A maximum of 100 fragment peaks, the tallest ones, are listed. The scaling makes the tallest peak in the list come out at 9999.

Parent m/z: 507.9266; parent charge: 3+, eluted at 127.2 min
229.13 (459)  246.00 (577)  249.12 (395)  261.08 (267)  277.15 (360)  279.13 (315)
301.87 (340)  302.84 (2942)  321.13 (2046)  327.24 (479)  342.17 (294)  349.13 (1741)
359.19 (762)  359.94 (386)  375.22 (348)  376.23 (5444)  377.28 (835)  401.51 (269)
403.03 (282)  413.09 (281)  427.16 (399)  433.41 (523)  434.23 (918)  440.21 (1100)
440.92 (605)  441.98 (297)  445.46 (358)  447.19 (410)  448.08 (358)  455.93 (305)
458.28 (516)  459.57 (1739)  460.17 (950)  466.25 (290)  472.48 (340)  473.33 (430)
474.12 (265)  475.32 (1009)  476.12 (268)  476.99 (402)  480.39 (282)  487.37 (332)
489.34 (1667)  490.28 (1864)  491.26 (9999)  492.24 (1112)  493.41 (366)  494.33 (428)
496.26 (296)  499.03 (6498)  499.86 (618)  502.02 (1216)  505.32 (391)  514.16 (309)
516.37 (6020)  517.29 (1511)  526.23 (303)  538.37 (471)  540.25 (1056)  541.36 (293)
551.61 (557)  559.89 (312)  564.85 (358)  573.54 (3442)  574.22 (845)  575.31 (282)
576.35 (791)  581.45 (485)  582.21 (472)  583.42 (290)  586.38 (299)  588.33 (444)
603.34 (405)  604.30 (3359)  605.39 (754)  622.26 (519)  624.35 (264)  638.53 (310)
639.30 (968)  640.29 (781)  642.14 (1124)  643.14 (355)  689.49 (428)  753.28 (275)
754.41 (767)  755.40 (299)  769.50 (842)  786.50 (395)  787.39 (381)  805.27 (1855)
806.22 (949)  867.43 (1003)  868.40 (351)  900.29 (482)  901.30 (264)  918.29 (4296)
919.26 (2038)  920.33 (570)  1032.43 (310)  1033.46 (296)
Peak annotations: 279.13 is b2; 302.84 is y3++; 376.23 is y1; 377.28 is y1 isotope; 459.57 is b7++; 491.26 is y2; 492.24 is y2 isotope; 502.02 is precursor-H2O+++; 516.37 is b8++; 573.54 is b9++; 604.30 is y3; 605.39 is y3 isotope; 622.26 is y8++; 642.14 is b5; 643.14 is b5 isotope; 805.27 is b6; 806.22 is b6 isotope; 918.29 is b7; 919.26 is b7 isotope
Leading candidate: YDTDFYILDK[TMT6plex] 0.99
PTMs: a TMT 6/10/11-plex tag on K10
Chemical formula: C69[13C]4H105N12[15N]O22
Monoisotopic mass: 1520.7602 Da
Share of listed intensity explained: 49%
Bond coverage: 6 of 9
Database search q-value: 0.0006
Protein match: Aspartate--tRNA ligase, cytoplasmic (DARS1, P14868)
Location: 384-393
Species: Homo sapiens

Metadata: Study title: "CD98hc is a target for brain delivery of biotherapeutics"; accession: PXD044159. Species: Homo sapiens. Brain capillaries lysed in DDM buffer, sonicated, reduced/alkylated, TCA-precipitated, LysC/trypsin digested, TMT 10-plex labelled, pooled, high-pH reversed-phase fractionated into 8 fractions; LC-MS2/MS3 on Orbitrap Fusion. The sample was digested using trypsin. How were the spectra acquired? On Orbitrap Fusion, using CID. Fragment masses are of low resolution, good to about 0.5 m/z.